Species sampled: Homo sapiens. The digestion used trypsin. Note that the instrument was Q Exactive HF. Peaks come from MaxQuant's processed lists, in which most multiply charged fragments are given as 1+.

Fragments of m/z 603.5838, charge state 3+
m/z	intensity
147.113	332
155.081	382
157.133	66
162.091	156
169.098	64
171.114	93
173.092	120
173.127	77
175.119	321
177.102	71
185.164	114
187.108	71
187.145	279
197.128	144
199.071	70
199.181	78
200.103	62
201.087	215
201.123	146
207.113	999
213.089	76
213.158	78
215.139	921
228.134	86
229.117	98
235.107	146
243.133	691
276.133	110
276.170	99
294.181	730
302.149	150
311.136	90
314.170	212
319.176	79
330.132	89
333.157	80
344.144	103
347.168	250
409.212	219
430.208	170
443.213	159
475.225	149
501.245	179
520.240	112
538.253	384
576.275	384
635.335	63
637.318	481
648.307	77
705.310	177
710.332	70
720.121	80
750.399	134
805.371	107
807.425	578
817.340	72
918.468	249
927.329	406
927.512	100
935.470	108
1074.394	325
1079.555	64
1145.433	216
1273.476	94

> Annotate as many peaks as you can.
207.113 is a2; 927.329 is y7; 576.275 is y5; 1074.394 is y8; 175.119 is y1; 347.168 is y3; 1145.433 is y9; 501.245 is internal PGFQA; 705.310 is y6; 430.208 is internal PGFQ; 302.149 is internal FPG; 475.225 is y4; 235.107 is b2; 333.157 is internal GFQ

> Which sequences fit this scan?
SFPGFQAFC(cys)ETQGDR 90%